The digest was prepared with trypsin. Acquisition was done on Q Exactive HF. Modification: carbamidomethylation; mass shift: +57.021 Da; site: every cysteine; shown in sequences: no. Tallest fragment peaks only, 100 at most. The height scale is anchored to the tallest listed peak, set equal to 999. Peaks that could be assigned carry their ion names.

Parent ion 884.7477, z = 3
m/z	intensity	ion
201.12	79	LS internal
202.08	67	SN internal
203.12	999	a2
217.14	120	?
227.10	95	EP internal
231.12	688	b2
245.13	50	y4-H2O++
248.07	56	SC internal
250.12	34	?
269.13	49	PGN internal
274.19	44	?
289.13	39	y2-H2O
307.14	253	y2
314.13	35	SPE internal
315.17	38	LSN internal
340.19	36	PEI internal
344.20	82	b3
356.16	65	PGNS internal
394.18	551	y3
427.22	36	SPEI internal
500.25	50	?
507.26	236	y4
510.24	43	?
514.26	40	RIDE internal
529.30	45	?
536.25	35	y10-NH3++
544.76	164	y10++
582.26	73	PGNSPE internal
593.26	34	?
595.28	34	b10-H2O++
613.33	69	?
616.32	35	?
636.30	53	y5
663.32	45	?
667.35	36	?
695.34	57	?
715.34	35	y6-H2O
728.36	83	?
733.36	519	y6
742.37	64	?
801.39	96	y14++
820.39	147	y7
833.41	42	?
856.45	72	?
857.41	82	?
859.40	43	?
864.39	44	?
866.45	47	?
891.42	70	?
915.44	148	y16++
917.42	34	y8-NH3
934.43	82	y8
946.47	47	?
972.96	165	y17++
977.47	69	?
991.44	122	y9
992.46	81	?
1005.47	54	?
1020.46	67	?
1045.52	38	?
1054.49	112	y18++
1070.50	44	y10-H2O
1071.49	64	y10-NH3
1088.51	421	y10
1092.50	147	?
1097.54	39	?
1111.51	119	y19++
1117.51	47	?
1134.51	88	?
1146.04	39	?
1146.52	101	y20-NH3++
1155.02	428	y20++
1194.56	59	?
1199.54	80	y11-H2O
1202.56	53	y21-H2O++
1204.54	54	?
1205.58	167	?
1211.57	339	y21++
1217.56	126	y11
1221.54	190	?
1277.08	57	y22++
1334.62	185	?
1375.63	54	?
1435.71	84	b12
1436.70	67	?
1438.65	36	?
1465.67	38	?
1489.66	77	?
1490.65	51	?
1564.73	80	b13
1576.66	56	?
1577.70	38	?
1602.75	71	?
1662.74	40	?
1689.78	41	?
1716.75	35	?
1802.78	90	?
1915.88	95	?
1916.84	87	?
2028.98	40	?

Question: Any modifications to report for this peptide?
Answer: No reportable modification.

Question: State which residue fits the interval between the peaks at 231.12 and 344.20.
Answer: The residue mass of leucine or isoleucine (L/I) is 113.08, which matches the gap of 113.08.

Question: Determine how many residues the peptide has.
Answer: A total of 23 residues.

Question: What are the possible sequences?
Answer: VMLSNYDLDRIDEPGNSPEISCK
ID confidence: very high, 99%